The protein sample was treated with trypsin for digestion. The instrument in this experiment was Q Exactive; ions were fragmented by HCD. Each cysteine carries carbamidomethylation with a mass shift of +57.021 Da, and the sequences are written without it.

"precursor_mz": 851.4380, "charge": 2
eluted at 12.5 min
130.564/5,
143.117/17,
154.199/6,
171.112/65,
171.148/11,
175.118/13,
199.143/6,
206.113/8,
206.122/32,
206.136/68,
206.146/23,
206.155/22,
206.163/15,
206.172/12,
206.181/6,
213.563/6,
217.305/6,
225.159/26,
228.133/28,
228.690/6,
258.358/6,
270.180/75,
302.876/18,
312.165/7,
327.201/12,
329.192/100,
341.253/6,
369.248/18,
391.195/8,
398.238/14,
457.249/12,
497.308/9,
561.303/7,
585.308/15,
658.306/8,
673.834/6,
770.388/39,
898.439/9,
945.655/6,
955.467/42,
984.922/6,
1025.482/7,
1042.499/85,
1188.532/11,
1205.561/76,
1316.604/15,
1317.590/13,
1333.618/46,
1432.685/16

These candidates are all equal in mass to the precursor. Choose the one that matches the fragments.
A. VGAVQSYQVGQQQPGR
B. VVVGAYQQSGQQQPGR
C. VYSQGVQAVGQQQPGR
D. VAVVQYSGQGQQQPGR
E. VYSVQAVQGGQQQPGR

(D)

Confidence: 99%
Fragment ions:
143.12 → a2
171.11 → b2
171.15 → int VV-CO
175.12 → y1
199.14 → int VV
228.13 → int VQ
270.18 → b3
312.17 → y3-NH3
327.20 → int VVQ
329.19 → y3
341.25 → a4
369.25 → b4
391.20 → int VQY
398.24 → int AVVQ
457.25 → y4
497.31 → b5
585.31 → y5
658.31 → y12-H2O++
770.39 → y7
898.44 → y8
955.47 → y9
1042.50 → y10
1188.53 → y11-NH3
1205.56 → y11
1316.60 → y12-NH3
1333.62 → y12
1432.69 → y13